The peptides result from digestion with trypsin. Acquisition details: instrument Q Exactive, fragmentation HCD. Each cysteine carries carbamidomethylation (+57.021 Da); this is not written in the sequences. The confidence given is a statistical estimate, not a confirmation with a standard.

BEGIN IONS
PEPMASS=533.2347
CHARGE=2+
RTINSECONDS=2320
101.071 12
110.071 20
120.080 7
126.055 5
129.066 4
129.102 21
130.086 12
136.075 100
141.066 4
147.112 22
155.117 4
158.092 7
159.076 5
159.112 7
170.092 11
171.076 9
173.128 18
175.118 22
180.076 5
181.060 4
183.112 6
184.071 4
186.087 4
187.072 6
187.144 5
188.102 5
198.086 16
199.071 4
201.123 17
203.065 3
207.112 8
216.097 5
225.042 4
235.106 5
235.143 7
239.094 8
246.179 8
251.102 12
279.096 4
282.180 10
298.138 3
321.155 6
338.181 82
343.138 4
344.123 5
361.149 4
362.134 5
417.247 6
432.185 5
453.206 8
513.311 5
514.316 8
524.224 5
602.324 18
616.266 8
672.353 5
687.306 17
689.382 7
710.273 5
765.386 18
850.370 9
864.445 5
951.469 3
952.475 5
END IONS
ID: QSYAYDYR
Match probability: 99%
Molecular formula: C48H64N12O16
Mass error: -1.4 ppm
Matched intensity: 52%
Cleavages seen: 6 of 7
Order taken from the database: Q1-S2
Peak labels:
  101.071 a1
  136.075 Imm-Y
  158.092 y1-NH3
  175.118 y1
  188.102 a2
  198.086 b2-H2O
  199.071 b2-NH3
  207.112 int YA-CO
  216.097 b2
  235.106 int YA
  251.102 int SY
  279.096 int YD
  321.155 y2-NH3
  338.181 y2
  361.149 b3-H2O
  362.134 b3-NH3
  432.185 b4-H2O
  453.206 y3
  524.224 prec-H2O^2
  616.266 y4
  687.306 y5
  710.273 b6-H2O
  850.370 y6